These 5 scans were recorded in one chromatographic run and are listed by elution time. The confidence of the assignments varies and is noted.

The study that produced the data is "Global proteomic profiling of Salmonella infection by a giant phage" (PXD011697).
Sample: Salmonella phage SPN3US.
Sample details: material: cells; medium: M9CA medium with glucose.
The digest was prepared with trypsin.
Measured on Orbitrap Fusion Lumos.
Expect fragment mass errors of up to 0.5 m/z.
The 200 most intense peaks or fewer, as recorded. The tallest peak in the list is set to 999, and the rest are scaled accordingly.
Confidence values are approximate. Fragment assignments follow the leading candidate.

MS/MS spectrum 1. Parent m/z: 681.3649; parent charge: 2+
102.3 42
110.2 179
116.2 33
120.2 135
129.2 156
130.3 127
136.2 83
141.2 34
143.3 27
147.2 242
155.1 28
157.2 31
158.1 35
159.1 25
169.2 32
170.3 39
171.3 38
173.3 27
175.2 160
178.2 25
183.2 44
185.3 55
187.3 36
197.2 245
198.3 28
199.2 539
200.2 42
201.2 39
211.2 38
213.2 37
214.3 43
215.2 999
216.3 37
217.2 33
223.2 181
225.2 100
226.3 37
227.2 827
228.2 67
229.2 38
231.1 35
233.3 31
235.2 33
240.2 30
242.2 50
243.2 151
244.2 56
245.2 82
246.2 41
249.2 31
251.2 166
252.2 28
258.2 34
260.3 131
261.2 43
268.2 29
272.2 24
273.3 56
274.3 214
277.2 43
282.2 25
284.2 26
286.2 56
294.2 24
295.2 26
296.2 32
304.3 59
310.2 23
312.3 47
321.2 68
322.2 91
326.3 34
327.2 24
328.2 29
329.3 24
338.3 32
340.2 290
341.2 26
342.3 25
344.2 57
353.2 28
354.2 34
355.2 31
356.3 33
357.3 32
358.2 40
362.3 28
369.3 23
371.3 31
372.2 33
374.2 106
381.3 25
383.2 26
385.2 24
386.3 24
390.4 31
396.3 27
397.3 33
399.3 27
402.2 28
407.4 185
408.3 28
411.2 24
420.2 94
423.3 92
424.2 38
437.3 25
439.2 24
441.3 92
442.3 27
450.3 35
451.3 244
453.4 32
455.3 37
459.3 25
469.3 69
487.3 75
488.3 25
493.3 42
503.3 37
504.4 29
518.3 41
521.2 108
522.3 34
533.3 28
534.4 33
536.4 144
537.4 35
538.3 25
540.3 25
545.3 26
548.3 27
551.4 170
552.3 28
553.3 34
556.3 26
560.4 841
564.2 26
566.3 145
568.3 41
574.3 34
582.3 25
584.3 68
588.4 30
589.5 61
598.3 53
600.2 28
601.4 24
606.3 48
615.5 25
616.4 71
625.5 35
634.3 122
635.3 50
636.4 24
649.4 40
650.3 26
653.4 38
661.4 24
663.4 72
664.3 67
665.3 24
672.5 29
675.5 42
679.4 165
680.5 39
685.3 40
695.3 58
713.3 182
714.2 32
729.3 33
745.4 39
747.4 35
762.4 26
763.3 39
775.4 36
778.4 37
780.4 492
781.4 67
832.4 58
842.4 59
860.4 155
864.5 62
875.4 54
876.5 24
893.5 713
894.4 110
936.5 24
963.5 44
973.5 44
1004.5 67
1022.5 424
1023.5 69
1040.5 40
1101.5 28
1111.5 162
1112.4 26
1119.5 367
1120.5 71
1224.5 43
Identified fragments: 120.2 Imm-F, 129.2 y1-H2O+, 147.2 y1+, 215.2 a2+, 225.2 b2-H2O+, 243.2 b2+, 260.3 y2+, 322.2 b3-H2O+, 340.2 b3+, 407.4 y3+, 408.3 y3+ iso1, 441.3 a4+, 451.3 b4-H2O+, 469.3 b4+, 536.4 y4+, 537.4 y4+ iso1, 551.4 y9-H2O++, 560.4 y9++, 582.3 b5+, 780.4 y6+, 781.4 y6+ iso1, 893.5 y7+, 894.4 y7+ iso1, 1022.5 y8+, 1023.5 y8+ iso1, 1119.5 y9+, 1120.5 y9+ iso1
Best match: ELPELTE(me)EFIK 0.85
Monoisotopic mass: 1360.7126 Da
Matched intensity: 40%

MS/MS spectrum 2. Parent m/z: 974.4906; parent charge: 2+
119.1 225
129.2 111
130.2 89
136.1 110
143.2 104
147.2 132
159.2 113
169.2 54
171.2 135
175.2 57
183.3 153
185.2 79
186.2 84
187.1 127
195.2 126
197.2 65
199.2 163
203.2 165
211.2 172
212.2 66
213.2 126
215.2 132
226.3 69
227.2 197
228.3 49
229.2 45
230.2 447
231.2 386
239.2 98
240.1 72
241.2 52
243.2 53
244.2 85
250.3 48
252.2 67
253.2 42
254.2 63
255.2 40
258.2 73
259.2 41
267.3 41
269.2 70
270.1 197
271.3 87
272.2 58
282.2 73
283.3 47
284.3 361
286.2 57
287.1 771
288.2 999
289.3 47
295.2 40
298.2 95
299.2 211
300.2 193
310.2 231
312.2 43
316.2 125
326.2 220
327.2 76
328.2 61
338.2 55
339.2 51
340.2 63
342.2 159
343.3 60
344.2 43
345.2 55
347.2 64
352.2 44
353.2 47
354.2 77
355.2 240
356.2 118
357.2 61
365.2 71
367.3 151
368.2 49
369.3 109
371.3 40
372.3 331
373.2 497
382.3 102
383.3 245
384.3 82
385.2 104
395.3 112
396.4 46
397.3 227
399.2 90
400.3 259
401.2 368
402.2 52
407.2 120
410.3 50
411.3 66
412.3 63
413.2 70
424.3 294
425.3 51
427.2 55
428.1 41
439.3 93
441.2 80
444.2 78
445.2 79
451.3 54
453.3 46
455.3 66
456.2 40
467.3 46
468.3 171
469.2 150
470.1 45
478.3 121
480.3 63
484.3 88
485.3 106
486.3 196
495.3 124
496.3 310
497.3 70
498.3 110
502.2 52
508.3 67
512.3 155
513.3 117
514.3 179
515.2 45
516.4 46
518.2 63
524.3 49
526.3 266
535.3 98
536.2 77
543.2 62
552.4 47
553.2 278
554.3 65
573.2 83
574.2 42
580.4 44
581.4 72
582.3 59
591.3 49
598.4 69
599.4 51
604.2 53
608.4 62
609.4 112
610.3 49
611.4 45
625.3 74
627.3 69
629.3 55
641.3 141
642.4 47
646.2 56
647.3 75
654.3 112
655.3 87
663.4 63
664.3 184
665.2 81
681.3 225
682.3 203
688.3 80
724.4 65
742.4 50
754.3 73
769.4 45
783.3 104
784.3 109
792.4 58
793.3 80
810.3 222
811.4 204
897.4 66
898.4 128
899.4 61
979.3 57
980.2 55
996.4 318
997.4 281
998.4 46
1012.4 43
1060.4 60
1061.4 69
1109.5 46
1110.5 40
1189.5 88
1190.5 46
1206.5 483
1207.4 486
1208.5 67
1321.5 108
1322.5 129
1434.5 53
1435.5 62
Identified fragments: 129.2 y1-H2O+, 136.1 Imm-Y, 147.2 y1+, 159.2 Imm-W, 213.2 b2-NH3+, 230.2 b2+, 269.2 b3-H2O+, 270.1 b3-NH3+, 287.1 b3+, 310.2 y2+, 372.3 a4+, 382.3 b4-H2O+, 383.3 b4-NH3+, 384.3 b4-NH3+ iso1, 400.3 b4+, 407.2 y3-NH3+, 424.3 y3+, 425.3 y3+ iso1, 485.3 a5+, 495.3 b5-H2O+, 496.3 b5-NH3+, 497.3 b5-NH3+ iso1, 513.3 b5+, 535.3 y4-H2O+, 553.2 y4+, 554.3 y4+ iso1, 608.4 b6-H2O+, 609.4 b6-NH3+, 610.3 b6-NH3+ iso1, 664.3 y5-H2O+, 665.2 y5-H2O+ iso1, 724.4 b7-NH3+, 793.3 y6-H2O+, 811.4 y6+, 1207.4 y9+, 1208.5 y9+ iso1, 1322.5 y10+
Best match: TQGLLLDPIWEQ(deam)ENYK 0.70; or TQ(deam)GLLLDPIWEQENYK 0.25
These differ only in where the modification sits.
Organism: Salmonella phage

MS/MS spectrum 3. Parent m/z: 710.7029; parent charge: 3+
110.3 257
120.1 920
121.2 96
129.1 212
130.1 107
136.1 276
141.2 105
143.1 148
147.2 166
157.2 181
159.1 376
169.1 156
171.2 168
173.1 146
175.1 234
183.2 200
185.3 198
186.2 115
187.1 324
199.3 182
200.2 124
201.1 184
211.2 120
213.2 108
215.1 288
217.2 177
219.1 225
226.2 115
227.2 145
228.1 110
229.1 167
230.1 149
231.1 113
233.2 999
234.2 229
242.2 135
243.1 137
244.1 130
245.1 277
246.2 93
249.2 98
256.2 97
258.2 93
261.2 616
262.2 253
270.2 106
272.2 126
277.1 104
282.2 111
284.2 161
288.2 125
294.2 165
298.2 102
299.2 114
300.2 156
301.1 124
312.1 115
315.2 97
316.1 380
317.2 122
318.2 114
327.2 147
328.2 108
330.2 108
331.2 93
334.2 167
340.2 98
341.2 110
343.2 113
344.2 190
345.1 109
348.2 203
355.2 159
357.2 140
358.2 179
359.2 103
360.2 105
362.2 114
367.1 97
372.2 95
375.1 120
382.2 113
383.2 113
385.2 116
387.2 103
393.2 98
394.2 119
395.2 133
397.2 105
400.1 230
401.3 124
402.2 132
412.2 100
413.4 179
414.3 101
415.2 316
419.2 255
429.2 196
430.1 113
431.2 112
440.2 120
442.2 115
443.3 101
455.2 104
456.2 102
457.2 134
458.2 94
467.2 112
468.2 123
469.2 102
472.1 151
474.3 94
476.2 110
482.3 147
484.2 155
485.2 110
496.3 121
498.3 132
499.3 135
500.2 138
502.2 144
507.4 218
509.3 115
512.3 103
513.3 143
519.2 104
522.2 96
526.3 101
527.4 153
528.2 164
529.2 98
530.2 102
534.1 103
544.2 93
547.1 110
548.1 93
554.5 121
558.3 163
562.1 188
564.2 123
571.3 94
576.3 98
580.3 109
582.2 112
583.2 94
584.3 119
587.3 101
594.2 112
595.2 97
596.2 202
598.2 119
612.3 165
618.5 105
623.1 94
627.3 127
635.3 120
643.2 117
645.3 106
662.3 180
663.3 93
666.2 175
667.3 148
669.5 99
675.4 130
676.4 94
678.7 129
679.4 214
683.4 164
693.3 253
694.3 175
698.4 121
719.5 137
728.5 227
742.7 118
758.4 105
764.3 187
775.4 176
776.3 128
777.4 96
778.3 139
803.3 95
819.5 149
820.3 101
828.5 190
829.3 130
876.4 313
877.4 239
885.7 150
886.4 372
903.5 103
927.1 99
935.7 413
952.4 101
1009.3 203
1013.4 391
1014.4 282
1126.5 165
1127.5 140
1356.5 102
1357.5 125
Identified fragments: 120.1 Imm-F, 175.1 y1+, 233.2 a2+, 243.1 b2-H2O+, 261.2 b2+, 270.2 y2-H2O+, 288.2 y2+, 360.2 b3+, 419.2 y3+, 457.2 b4-H2O+, 635.3 y10++, 662.3 y5+, 663.3 y5+ iso1, 675.4 b6+, 728.5 y12++, 775.4 y6+, 828.5 y14++, 876.4 y7+, 886.4 y15++, 935.7 y16++, 1013.4 y8+, 1014.4 y8+ iso1, 1126.5 y9+, 1127.5 y9+ iso1
Best match: IFVDEAVSE(me)LHTIQDMLR 0.85
Monoisotopic mass: 2129.0827 Da
Matched intensity: 22%

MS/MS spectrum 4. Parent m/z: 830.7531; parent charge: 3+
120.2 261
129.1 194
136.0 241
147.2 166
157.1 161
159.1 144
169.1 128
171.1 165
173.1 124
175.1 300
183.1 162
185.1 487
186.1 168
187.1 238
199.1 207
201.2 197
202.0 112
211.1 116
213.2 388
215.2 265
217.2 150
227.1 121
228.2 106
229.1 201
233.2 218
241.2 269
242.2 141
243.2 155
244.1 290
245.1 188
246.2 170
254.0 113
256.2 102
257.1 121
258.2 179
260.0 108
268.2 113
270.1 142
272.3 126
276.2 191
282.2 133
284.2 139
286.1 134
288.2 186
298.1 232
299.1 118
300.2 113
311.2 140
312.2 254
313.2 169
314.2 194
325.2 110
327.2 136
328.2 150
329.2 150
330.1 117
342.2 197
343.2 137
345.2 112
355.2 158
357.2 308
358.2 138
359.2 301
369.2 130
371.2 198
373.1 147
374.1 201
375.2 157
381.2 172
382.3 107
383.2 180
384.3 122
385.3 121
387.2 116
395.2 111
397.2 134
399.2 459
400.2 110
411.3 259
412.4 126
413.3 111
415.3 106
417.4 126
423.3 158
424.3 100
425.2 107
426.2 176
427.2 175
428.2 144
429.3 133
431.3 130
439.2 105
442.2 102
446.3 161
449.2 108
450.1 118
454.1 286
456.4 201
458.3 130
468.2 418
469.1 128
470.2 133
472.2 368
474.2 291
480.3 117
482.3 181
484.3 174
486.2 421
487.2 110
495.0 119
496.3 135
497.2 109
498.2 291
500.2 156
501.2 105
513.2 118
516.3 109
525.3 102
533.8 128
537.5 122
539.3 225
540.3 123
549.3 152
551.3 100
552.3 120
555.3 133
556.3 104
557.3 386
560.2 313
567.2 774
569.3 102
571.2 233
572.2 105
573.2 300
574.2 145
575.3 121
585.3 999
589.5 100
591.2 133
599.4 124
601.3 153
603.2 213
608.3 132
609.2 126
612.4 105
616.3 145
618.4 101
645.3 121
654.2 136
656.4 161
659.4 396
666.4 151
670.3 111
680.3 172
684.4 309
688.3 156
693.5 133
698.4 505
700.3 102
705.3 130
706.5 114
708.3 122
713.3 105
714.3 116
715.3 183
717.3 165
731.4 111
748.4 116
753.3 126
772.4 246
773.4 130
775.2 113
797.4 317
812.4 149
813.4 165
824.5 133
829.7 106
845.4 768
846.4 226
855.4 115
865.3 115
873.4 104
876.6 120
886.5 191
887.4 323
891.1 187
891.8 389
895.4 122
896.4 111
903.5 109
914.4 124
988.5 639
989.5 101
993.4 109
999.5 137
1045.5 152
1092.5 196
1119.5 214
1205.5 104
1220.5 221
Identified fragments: 175.1 y1+, 213.2 a2+, 241.2 b2+, 276.2 y2+, 342.2 b3+, 357.2 y3-H2O+, 381.2 b4-H2O+, 399.2 b4+, 400.2 b4+ iso1, 446.3 y4+, 468.2 b5-H2O+, 469.1 b5-H2O+ iso1, 486.2 b5+, 487.2 b5+ iso1, 560.2 y5+, 567.2 b6-H2O+, 571.2 b12++, 585.3 b6+, 659.4 y6+, 680.3 b7-H2O+, 698.4 b7+, 772.4 y7+, 773.4 y7+ iso1, 797.4 b8+, 887.4 y8+, 988.5 y9+, 989.5 y9+ iso1, 1119.5 y10+, 1220.5 y11+
Best match: (+26)-VDTGSVLVESAGETMTDIVNAVTR 0.90
Monoisotopic mass: 2489.2319 Da
Matched intensity: 25%

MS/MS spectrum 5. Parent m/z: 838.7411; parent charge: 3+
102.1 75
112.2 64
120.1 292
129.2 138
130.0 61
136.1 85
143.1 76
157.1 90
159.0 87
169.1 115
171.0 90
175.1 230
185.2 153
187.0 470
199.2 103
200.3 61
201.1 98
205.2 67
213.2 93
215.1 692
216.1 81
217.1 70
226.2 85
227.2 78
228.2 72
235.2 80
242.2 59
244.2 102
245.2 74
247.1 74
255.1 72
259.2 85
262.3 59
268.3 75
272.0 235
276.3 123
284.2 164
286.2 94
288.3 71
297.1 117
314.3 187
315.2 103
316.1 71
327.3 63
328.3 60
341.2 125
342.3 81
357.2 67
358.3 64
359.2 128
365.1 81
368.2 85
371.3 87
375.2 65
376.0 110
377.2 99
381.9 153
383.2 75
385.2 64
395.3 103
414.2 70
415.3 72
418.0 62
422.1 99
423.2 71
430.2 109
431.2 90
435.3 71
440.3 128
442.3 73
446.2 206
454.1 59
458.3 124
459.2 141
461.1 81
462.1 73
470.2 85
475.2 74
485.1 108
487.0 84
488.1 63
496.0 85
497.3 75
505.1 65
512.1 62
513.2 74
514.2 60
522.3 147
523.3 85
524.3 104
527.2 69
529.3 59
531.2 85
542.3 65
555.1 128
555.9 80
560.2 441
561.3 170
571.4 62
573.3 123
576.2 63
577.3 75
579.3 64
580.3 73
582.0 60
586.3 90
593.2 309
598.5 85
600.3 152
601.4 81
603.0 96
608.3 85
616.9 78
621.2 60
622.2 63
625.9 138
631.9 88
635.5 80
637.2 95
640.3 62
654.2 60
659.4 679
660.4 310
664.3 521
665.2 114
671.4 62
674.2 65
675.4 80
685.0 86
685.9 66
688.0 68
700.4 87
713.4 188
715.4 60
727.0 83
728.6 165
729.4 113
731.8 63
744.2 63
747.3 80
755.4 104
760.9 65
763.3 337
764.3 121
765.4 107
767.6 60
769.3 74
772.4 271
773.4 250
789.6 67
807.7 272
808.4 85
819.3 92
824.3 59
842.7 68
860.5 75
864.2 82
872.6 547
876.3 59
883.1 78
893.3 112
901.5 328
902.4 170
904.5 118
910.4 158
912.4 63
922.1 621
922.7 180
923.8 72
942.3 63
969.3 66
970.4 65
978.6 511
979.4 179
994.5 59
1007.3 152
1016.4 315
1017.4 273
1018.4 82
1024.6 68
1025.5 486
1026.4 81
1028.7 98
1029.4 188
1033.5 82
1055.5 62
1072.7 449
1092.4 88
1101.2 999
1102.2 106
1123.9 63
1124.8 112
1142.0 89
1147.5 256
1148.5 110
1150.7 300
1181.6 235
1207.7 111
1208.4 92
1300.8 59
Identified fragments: 157.1 y1-H2O+, 175.1 y1+, 187.0 a2+, 215.1 b2+, 276.3 y2+, 286.2 a3+, 357.2 y3-H2O+, 375.2 y3+, 446.2 y4+, 542.3 y5-H2O+, 560.2 y5+, 561.3 y5+ iso1, 659.4 y6+, 660.4 y6+ iso1, 700.4 y12++, 755.4 y7-NH3+ or y14-H2O++, 772.4 y7+, 872.6 y16++, 901.5 y8+, 902.4 y8+ iso1, 922.1 y17++, 978.6 y18++, 1016.4 y9+, 1072.7 y20++, 1101.2 y21++, 1147.5 y10+, 1148.5 y10+ iso1, 1150.7 y22++
Best match: VDVGSTLVESAGETMDEIVNAVTR with a sodium ion in place of a proton (+21.982 Da) (unlocalised) 0.90